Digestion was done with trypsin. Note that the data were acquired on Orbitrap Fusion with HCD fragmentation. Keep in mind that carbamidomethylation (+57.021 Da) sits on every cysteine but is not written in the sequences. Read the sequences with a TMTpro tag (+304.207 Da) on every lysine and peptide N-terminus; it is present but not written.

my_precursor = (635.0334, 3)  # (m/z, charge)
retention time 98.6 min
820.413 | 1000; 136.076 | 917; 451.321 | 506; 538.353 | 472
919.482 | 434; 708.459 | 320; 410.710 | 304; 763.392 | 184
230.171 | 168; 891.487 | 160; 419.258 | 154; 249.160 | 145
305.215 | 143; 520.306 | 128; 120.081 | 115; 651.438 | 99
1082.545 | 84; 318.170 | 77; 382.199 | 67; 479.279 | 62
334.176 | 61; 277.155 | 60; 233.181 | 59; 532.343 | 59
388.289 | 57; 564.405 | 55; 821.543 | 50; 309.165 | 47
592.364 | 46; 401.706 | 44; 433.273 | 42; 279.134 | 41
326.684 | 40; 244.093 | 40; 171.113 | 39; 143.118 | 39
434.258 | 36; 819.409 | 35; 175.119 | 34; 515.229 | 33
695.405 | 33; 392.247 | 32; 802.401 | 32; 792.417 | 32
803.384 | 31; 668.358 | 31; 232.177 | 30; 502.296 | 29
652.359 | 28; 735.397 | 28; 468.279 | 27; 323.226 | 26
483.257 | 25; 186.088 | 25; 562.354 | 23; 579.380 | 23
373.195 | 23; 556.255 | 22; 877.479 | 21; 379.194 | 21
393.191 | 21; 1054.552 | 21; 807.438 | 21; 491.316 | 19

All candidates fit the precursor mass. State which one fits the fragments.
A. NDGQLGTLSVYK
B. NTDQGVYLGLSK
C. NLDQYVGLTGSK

(B)
Compare the matched b and y ions: 2 for A, 11 for B and 4 for C.

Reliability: confident
Peak labels: 820.413 is b5+, 136.076 is immonium Y, 451.321 is y1+, 538.353 is y2+, 919.482 is b6+, 708.459 is y4+, 763.392 is b4+, 891.487 is a6+, 419.258 is b1+, 249.160 is int(YL-CO), 305.215 is cleaved tag, 520.306 is b2+, 651.438 is y3+, 1082.545 is b7+, 334.176 is int(YLG), 277.155 is int(YL), 821.543 is y5+, 244.093 is int(DQ), 171.113 is int(LG), 143.118 is int(LG-CO), 802.401 is b5-H2O+, 792.417 is a5+, 803.384 is b5-NH3+, 502.296 is b2-H2O+, 735.397 is a4+, 186.088 is int(QG), 1054.552 is a7+